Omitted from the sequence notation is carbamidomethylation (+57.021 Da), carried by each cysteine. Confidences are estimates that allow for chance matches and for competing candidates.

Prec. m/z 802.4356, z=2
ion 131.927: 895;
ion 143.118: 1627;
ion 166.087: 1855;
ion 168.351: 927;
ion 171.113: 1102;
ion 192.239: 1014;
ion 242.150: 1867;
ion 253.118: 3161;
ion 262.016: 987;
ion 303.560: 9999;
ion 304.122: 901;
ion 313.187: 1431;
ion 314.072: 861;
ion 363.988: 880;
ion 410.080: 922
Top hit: GIAAVTDTPLGEIISF
Confidence: 90%
Mods: none
Precursor mass error: +3.8 ppm
Share of listed intensity explained: 39%
Backbone bonds with an ion: 5 of 15
Observed mass: 1602.857 Da
Residues whose order the peaks leave open: G1-I2, V5-I14
Peak identities:
| m/z | ion |
|---|---|
| 143.118 | a2 |
| 166.087 | y1 |
| 171.113 | b2 |
| 242.150 | b3 |
| 253.118 | y2 |
| 313.187 | b4 |

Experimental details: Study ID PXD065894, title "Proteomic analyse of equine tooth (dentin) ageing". Species: Equus caballus. The proteins were cleaved with trypsin. The mass spectrometer was Q Exactive HF.